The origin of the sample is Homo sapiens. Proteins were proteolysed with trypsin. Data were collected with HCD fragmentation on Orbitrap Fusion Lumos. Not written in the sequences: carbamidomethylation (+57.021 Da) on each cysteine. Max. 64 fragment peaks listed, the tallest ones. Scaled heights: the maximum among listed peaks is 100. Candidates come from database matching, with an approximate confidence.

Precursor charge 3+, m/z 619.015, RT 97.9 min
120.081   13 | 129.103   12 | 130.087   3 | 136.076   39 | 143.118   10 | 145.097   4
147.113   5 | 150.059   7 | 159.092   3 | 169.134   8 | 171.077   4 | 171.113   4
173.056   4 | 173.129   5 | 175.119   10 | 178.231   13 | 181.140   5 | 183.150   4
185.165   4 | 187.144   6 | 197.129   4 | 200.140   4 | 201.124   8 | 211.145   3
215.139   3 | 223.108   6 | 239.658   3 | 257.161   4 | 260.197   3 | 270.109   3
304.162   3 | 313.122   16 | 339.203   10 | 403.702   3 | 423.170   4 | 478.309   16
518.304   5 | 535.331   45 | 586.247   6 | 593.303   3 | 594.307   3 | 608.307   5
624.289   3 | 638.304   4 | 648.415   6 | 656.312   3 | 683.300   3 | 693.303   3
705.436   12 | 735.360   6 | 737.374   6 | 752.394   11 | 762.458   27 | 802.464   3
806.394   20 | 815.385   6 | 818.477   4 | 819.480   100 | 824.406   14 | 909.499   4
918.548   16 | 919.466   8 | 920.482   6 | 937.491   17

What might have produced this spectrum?
APHNGFLSLVGGGLGPVTR[Label:13C(6)], 99%

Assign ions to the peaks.
181.140 = y1, 478.309 = y4, 239.658 = y4++, 535.331 = y5, 648.415 = y6, 705.436 = y7, 762.458 = y8, 819.480 = y9, 918.548 = y10, 624.289 = b6, 737.374 = b7, 824.406 = b8, 937.491 = b9, 518.304 = y5-NH3, 806.394 = b8-H2O, 403.702 = b8-H2O++, 909.499 = a9, 143.118 = internal GL-CO, 169.134 = internal PV-CO, 171.113 = internal GL, 173.129 = internal LS-CO, 197.129 = internal PV, 201.124 = internal LS, 120.081 = F immonium

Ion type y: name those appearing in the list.
y1, y4, y5, y6, y7, y8, y9 and y10.

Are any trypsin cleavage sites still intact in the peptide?
No missed cleavages.